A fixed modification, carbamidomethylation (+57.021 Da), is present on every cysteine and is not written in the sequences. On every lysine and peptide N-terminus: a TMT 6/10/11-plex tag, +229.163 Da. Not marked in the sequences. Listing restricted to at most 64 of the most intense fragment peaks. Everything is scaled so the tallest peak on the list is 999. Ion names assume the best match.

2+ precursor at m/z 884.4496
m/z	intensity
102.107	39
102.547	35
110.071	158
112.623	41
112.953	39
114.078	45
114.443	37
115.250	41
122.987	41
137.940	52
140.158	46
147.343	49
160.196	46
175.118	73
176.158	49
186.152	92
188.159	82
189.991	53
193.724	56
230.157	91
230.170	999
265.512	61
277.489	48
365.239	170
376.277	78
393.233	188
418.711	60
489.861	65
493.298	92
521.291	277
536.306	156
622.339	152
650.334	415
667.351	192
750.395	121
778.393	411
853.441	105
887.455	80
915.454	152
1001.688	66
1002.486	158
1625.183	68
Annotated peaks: y1 376.277, y2 536.306, y3 667.351, y5 853.441, b1 393.233, b2 521.291, b3 650.334, b4 778.393, b5 915.454, b6 1002.486, y5-17^2 418.711, a1 365.239, a2 493.298, a3 622.339, a4 750.395, a5 887.455, H immonium 110.071, whole tag 230.170
ID: YQEQHSVMCK
ID confidence: firm
Molecular formula: C70[13C]8H124N18[15N]2O22S2
Calculated mass: 1766.8850 Da
Bonds covered: 9 of 9
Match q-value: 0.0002
Protein match: Peroxisomal biogenesis factor 19 (PEX19, P40855)
Position in protein: 218-227

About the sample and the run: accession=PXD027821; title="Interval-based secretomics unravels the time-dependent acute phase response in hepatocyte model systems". Taxonomy: Homo sapiens. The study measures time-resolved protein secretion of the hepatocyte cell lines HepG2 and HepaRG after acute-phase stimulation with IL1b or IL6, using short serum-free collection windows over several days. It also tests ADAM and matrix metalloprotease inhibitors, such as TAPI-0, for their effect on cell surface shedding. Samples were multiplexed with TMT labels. Proteins were proteolysed with trypsin. Tandem mass spectra were obtained on Q Exactive.